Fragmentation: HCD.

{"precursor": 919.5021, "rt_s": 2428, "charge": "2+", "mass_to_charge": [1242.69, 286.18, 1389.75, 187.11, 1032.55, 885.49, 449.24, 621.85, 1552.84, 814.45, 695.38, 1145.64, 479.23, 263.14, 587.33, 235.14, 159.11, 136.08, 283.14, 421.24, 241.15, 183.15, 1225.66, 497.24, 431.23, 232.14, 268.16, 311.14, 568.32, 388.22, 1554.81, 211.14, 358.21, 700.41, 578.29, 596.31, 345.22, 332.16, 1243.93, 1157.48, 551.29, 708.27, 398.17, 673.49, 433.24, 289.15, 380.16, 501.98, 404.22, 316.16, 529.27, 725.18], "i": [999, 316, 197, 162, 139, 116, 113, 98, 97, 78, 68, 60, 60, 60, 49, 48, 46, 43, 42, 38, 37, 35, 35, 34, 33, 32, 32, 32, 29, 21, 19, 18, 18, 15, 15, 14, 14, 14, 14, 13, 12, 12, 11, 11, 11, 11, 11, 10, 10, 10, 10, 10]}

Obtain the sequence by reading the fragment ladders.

The precursor ion at m/z 919.5021 carries charge 2+, so its neutral mass is 1836.990 Da.

y ladder from the C-terminus, baseline water + proton = 19.018:
y2 232.14: +213.12 = possibly G + R, or N + V (order not shown)
y3 345.22: +113.08 = L/I
y5 587.33: +242.11 = possibly E + L/I, or N + Q (order not shown)
y6 700.41: +113.08 = L/I
y7 814.45: +114.04 = N
y8 885.49: +71.04 = A
y9 1032.55: +147.06 = F
y10 1145.64: +113.09 = L/I
y11 1242.69: +97.05 = P
y12 1389.75: +147.06 = F
Last y ion to MH+: 448.25 = an unread stretch

The b ladder begins at 1.007 (a proton) and is read from the N-terminus:
b2 187.11: +186.10 = possibly S + V (order not shown)
b3 286.18: +99.07 = V
b4 449.24: +163.06 = Y
b5 596.31: +147.07 = F

These steps get as far as {186.10}VYFPLFANL{242.11}L{213.12}, leaving the gaps open. I and L are not distinguished.

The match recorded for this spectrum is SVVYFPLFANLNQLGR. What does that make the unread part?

186.10: SV, 186.100 by calculation
242.11: NQ, 242.102 by calculation
213.12: GR, 213.123 by calculation
The peptide's calculated mass is 1836.989 Da.

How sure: 99%
Fragment annotation: 232.14 y2 | 345.22 y3 | 587.33 y5 | 700.41 y6 | 814.45 y7 | 885.49 y8 | 1032.55 y9 | 1145.64 y10 | 1242.69 y11 | 621.85 y11++ | 1389.75 y12 | 695.38 y12++ | 1552.84 y13 | 187.11 b2 | 286.18 b3 | 449.24 b4 | 596.31 b5 | 1225.66 y11-NH3 | 268.16 b3-H2O | 431.23 b4-H2O | 578.29 b5-H2O | 159.11 a2 | 421.24 a4 | 183.15 internal PL-CO | 211.14 internal PL | 235.14 internal VY-CO | 263.14 internal VY | 283.14 internal YF-CO | 311.14 internal YF | 358.21 internal FPL | 136.08 Imm-Y